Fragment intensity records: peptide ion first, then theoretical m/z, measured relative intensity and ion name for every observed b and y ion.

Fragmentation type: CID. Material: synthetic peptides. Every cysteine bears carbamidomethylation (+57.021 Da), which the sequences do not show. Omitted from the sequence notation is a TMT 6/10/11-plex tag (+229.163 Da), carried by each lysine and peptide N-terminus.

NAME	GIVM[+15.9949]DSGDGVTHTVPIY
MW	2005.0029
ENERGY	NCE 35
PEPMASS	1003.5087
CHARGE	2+
MZ, RelativeIntensity, ion
392.218, 102, y3
491.286, 41, y4
499.344, 41, b3
707.845, 204, b12^2+
729.393, 41, y6
754.340, 102, y14^2+
758.369, 714, b13^2+
761.406, 224, b5
807.903, 1000, b14^2+
830.441, 41, y7
848.439, 41, b6
856.430, 122, b15^2+
905.460, 41, b7
912.972, 673, b16^2+
986.531, 102, y9
1020.487, 224, b8
1077.508, 20, b9
1176.577, 143, b10
1245.611, 82, y12
1277.625, 102, b11
1414.683, 20, b12
1515.731, 41, b13
1614.799, 163, b14
//

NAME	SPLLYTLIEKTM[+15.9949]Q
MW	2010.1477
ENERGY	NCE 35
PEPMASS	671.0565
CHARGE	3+
MZ, RelativeIntensity, ion
294.112, 70, y2
376.712, 10, y4^2+
395.159, 130, y3
441.234, 40, y5^2+
497.776, 50, y6^2+
527.339, 20, b3
554.318, 30, y7^2+
604.842, 40, y8^2+
640.423, 60, b4
752.417, 160, y4
803.486, 50, b5
809.005, 1000, b10^2+
859.529, 620, b11^2+
881.460, 220, y5
904.534, 50, b6
933.047, 600, b12^2+
994.544, 70, y6
1017.618, 70, b7
1107.628, 10, y7
1130.702, 20, b8
//

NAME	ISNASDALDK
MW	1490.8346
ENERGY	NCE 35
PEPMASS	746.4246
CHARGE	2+
MZ, RelativeIntensity, ion
343.254, 190, b1
376.276, 1000, y1
430.286, 90, b2
474.764, 30, y7^2+
491.303, 190, y2
544.329, 260, b3
575.301, 10, y9^2+
604.387, 140, y3
615.366, 260, b4
675.424, 980, y4
702.398, 170, b5
790.451, 120, y5
817.425, 980, b6
877.483, 190, y6
888.462, 130, b7
948.520, 150, y7
1001.547, 120, b8
1062.563, 100, y8
1116.573, 930, b9
1149.595, 380, y9
//

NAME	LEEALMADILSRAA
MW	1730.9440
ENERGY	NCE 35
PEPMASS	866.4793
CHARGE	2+
MZ, RelativeIntensity, ion
317.193, 30, y3
343.254, 150, b1
404.225, 40, y4
472.297, 230, b2
474.253, 30, y9^2+
517.309, 60, y5
530.795, 30, y10^2+
566.313, 20, y11^2+
601.339, 320, b3
630.393, 1000, y6
672.377, 280, b4
695.356, 90, y13^2+
745.420, 180, y7
785.461, 590, b5
786.437, 960, b12^2+
816.457, 300, y8
821.955, 510, b13^2+
916.501, 290, b6
947.498, 270, y9
987.538, 230, b7
1060.582, 210, y10
1102.565, 910, b8
1131.619, 300, y11
1215.649, 140, b9
1260.662, 160, y12
1328.733, 80, b10
1389.704, 200, y13
1415.765, 20, b11
//